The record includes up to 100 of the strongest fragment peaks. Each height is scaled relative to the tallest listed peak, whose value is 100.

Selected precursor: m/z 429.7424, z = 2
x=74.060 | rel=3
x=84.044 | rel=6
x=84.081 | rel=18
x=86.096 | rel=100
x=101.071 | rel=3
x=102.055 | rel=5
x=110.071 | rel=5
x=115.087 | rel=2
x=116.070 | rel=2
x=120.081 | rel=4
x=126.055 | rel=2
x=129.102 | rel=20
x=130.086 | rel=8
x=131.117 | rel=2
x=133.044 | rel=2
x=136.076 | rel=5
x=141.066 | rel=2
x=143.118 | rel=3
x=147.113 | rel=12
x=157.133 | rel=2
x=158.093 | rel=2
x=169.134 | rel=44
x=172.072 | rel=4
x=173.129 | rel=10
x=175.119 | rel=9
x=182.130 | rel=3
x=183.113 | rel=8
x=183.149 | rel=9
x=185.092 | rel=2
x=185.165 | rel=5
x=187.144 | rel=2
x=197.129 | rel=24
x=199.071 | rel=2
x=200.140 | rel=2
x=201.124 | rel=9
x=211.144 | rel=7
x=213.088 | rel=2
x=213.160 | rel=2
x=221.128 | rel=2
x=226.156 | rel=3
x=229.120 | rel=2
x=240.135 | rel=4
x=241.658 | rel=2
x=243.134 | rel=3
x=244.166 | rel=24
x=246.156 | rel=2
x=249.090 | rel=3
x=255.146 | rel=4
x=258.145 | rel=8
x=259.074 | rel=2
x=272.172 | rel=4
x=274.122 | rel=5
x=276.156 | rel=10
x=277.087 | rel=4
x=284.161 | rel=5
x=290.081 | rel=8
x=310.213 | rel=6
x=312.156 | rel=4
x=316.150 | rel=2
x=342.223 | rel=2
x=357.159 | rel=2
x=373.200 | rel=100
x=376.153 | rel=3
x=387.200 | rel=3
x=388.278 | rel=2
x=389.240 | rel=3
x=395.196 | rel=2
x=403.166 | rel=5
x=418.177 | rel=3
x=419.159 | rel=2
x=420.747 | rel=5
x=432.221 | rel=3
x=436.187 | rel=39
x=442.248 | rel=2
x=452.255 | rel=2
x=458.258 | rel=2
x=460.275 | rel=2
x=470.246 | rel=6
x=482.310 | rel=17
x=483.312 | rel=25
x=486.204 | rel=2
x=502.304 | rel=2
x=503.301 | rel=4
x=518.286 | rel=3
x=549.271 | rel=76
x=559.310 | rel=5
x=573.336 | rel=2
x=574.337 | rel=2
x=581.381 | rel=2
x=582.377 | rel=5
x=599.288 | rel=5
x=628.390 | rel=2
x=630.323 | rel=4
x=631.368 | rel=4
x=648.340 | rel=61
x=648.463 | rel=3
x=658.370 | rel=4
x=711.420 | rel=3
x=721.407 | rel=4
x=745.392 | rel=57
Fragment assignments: 147.113 [y1+], 276.156 [y2+], 436.187 [y3+], 549.271 [y4+], 648.340 [y5+], 745.392 [y6+], 373.200 [y6++], 211.144 [b2+], 310.213 [b3+], 129.102 [y1-H2O+], 130.086 [y1-NH3+], 258.145 [y2-H2O+], 418.177 [y3-H2O+], 419.159 [y3-NH3+], 630.323 [y5-H2O+], 183.149 [a2+], 169.134 [internal PV-CO], 185.165 [internal VI-CO], 197.129 [internal PV], 213.160 [internal VI], 274.122 [internal IC(cam)], 290.081 [internal C(cam)E], 403.166 [internal IC(cam)E], 470.246 [internal PVIC(cam)], 599.288 [internal PVIC(cam)E], 84.044 [immonium E-H2O], 84.081 [immonium K-NH3], 86.096 [immonium L/I], 102.055 [immonium E], 133.044 [immonium C(cam)]
Putative peptide: IPVIC(cam)EK, 98%
PTMs: carbamidomethylation on C5
Calculated mass: 857.4681 Da
Matched intensity: 70%
Measured neutral mass: 857.470 Da

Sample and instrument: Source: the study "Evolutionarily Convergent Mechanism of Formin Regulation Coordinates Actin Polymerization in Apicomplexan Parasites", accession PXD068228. The analysed material came from Toxoplasma gondii ME49. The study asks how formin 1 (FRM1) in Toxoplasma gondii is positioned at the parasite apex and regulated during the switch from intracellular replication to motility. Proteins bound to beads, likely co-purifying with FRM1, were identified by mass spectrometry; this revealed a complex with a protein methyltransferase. Sample conditions: strain: ME49; extract: in-gel tryptic digest. The digesting enzyme was trypsin. Measured on Orbitrap Eclipse.